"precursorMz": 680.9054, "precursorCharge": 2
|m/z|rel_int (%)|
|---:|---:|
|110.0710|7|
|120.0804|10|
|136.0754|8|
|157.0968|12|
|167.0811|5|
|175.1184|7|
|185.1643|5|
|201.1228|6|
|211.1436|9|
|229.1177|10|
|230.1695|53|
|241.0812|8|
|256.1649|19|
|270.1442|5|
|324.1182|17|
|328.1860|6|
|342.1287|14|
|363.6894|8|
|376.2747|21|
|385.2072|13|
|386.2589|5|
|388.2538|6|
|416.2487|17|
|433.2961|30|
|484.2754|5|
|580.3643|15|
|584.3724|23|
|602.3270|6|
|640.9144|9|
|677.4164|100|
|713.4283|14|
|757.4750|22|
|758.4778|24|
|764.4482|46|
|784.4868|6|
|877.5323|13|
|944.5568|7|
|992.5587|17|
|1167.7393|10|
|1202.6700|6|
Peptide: VGVIDLSPFGK[TMT6plex]
Confidence: near certain, 99%
Modifications: a TMT 6/10/11-plex tag on K11
Elemental formula: C61[13C]4H106N13[15N]O17
Theoretical neutral mass: 1359.7965 Da
Mass error: -0.2 ppm
Intensity explained: 60%
Taxon: Mus musculus
Precursor neutral mass: 1359.796 Da
Order not fixed by the main ion series: V1-G2
Marked peaks:
ion	m/z
imm. F	120.0804
b2+	157.0968
internal LS	201.1228
internal ID	229.1177
cleaved tag	230.1695
b3+	256.1649
internal VID	328.1860
y1+	376.2747
internal GVID	385.2072
y2+	433.2961
b5+	484.2754
y3+	580.3643
y4+	677.4164
y5+	764.4482
y6+	877.5323
y7+	992.5587

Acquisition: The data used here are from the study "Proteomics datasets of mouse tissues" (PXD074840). Origin (species): Mus musculus. Sample conditions: strain: C57BL/6N; sex: male and female mixed in TMT set. Proteins were cut into peptides with trypsin. MS instrument: Orbitrap Exploris 240 | fragmentation: HCD.